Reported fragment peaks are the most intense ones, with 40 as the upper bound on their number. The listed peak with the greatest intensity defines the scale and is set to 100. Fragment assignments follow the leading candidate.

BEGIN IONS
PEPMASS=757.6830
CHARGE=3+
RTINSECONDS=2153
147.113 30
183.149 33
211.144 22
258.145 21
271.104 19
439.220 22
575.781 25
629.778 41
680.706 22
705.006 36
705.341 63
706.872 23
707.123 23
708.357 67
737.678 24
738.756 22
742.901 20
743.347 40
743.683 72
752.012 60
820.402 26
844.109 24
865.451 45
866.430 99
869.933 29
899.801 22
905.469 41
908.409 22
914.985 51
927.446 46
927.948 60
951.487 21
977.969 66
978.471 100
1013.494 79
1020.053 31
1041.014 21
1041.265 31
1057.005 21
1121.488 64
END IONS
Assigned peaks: 147.113 [y1]; 439.220 [y3]; 708.357 [y6]; 866.430 [y8]; 1013.494 [y9]; 575.781 [y10²⁺]; 820.402 [y14²⁺]; 869.933 [y15²⁺]; 927.446 [y16²⁺]; 977.969 [y17²⁺]; 1057.005 [y19²⁺]; 705.006 [y19³⁺]; 1121.488 [b10]; 629.778 [b11²⁺]; 258.145 [y2-H2O]; 908.409 [b17-NH3²⁺]; 752.012 [p-NH3³⁺]; 705.341 [y19³⁺ 13C]; 927.948 [y16²⁺ 13C]; 978.471 [y17²⁺ 13C]
Interpretation: (+43.01)-DGTTDVTRTMHFGTPTAYEK (60%); anything else (40%)
Observed mass: 2270.027 Da

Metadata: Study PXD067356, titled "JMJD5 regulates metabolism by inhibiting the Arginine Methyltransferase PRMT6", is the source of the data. Species in the dataset: Homo sapiens and Mus musculus. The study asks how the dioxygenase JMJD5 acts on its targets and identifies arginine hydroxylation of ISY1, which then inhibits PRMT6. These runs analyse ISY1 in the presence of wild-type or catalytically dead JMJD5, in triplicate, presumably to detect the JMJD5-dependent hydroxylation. PAC digest on HILIC beads (KingFisher) with trypsin; nanoLC on 25 cm Aurora C18 column, 70 min gradient; Orbitrap Fusion Lumos, DIA mode (45 windows). Enzymatic digestion was performed using trypsin. The instrument in this experiment was Orbitrap Fusion Lumos; ions were fragmented by HCD.